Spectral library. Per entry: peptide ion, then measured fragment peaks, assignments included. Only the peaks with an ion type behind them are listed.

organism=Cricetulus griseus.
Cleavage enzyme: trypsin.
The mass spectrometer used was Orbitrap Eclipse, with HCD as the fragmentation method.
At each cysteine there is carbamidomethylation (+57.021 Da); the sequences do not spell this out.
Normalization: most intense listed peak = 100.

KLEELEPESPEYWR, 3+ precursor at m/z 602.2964
(175.119,36.5%) y1
(375.683,56.9%) y5^2
(523.242,15.2%) y8-H2O^2
(524.264,28.2%) y3
(532.243,17.7%) y8^2
(613.353,20.0%) b5
(653.308,36.7%) y4
(742.399,87.8%) b6
(750.359,100.0%) y5
(822.409,57.2%) b7-NH3
(837.385,60.5%) y6
(966.430,15.2%) y7
(968.486,16.9%) b8
(1063.475,15.9%) y8
How sure: 99%

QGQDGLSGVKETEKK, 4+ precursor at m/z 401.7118
(168.076,4.5%) b2-H2O
(169.060,13.8%) b2-NH3
(186.086,8.6%) b2
(201.125,5.9%) internal LS
(228.171,6.4%) internal VK
(257.197,7.8%) y2-H2O
(275.208,30.2%) y2
(297.119,11.0%) b3-NH3
(335.856,23.0%) y9^3
(358.135,5.5%) internal GQDG
(373.550,5.2%) y10^3
(381.720,10.3%) y6^2
(411.158,9.3%) b4-H2O
(431.256,5.4%) y7^2
(459.765,39.4%) y8^2
(468.180,21.4%) b5-H2O
(469.173,14.1%) b5-NH3
(486.191,9.5%) b5
(494.279,14.5%) y9-H2O^2
(494.773,5.2%) y9-NH3^2
(503.282,100.0%) y9^2
(588.333,9.2%) y11^2
(616.328,6.5%) y5-H2O
(634.339,11.0%) y5
(645.841,6.9%) y12^2
(762.430,15.3%) y6
How sure: 99%